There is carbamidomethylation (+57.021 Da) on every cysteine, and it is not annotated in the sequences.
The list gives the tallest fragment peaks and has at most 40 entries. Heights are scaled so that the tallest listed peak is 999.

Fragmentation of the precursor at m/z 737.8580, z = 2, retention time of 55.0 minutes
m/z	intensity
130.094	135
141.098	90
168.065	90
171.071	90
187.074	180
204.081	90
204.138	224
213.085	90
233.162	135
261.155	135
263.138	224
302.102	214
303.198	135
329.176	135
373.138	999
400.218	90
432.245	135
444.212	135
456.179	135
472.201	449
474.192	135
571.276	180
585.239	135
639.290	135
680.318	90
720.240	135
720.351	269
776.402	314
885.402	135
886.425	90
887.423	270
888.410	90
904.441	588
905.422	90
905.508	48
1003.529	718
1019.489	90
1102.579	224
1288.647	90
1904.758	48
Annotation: {"y3 +VGK": 303.198, "y4 +E": 432.245, "y7 +WGT": 776.402, "y8 +Q": 904.441, "y9 +V": 1003.529, "y10 +V": 1102.579, "y12 +DA": 1288.647, "b2 +DA": 187.074, "b3 +D": 302.102, "b4 +A": 373.138, "b5 +V": 472.201, "b6 +V": 571.276, "b8 +QW": 885.402, "y8-H2O": 886.425, "y8-NH3": 887.423, "y8-NH3(2+)": 444.212}
Peptide candidates:
1) DADAVVQWGTEVGK (strong)
Modified residues: none; Calculated monoisotopic mass: 1473.7100 Da; Precursor error: -5.8 ppm; Residues the ladder does not order: D1-A2, G9-T10, V12-K14

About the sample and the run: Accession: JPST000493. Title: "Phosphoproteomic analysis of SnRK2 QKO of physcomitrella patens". Conditions of this sample: organism: Physcomitrella patens. Proteolysis: trypsin. What were the spectra measured on? TripleTOF 5600.